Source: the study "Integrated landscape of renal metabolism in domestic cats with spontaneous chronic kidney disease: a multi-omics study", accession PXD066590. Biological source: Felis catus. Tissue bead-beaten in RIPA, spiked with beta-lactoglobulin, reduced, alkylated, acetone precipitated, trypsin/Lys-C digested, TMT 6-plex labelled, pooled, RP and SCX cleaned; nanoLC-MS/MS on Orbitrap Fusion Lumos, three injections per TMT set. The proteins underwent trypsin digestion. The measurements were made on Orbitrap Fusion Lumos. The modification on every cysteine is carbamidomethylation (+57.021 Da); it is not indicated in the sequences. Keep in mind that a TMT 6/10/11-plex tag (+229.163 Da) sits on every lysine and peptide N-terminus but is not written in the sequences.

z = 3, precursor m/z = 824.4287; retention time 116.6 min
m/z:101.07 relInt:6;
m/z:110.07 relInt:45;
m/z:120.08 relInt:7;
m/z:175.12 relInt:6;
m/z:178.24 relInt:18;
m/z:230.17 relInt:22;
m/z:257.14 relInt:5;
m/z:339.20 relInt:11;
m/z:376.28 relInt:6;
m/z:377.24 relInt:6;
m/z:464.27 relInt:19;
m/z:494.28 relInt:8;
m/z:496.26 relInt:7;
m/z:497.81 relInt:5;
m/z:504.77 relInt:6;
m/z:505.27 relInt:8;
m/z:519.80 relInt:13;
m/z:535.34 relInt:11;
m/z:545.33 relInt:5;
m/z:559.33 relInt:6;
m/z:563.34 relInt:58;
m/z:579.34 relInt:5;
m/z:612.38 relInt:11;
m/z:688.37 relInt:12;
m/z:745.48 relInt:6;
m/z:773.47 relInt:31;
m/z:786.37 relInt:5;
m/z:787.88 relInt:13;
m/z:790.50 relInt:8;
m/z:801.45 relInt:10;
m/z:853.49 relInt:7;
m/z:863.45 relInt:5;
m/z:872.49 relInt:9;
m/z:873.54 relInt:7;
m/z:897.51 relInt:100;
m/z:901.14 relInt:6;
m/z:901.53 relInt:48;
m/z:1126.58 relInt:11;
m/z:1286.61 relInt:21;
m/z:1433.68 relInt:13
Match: FSVPLQHFCGGDPSTPIQVR
Estimated probability: 0.99
Mods: only the fixed ones
Monoisotopic mass: 2470.2630 Da
Precursor mass error: +0.5 ppm
Intensity explained: 77%
Bonds covered: 11 of 19
From protein: C2 domain-containing protein (CPNE1, A0ABI7ZVQ2)
Position in protein: 273-292
Neutral mass: 2470.264 Da
Order not shown by the fragments: P4-L5, G10-D12, P13-T15, P16-V19
Peak labels:
m/z:101.07 relInt:6 label:immonium Q;
m/z:110.07 relInt:45 label:immonium H;
m/z:120.08 relInt:7 label:immonium F;
m/z:175.12 relInt:6 label:y1;
m/z:178.24 relInt:18 label:unknown;
m/z:230.17 relInt:22 label:intact tag;
m/z:257.14 relInt:5 label:unknown;
m/z:339.20 relInt:11 label:PLQ internal;
m/z:376.28 relInt:6 label:unknown;
m/z:377.24 relInt:6 label:b1;
m/z:464.27 relInt:19 label:b2;
m/z:494.28 relInt:8 label:unknown;
m/z:496.26 relInt:7 label:unknown;
m/z:497.81 relInt:5 label:unknown;
m/z:504.77 relInt:6 label:unknown;
m/z:505.27 relInt:8 label:unknown;
m/z:519.80 relInt:13 label:b7++;
m/z:535.34 relInt:11 label:a3;
m/z:545.33 relInt:5 label:b3-H2O;
m/z:559.33 relInt:6 label:unknown;
m/z:563.34 relInt:58 label:b3;
m/z:579.34 relInt:5 label:unknown;
m/z:612.38 relInt:11 label:y5;
m/z:688.37 relInt:12 label:unknown;
m/z:745.48 relInt:6 label:a5;
m/z:773.47 relInt:31 label:b5;
m/z:786.37 relInt:5 label:unknown;
m/z:787.88 relInt:13 label:b12++;
m/z:790.50 relInt:8 label:unknown;
m/z:801.45 relInt:10 label:unknown;
m/z:853.49 relInt:7 label:unknown;
m/z:863.45 relInt:5 label:unknown;
m/z:872.49 relInt:9 label:unknown;
m/z:873.54 relInt:7 label:a6;
m/z:897.51 relInt:100 label:y8;
m/z:901.14 relInt:6 label:unknown;
m/z:901.53 relInt:48 label:b6;
m/z:1126.58 relInt:11 label:y11;
m/z:1286.61 relInt:21 label:y12;
m/z:1433.68 relInt:13 label:y13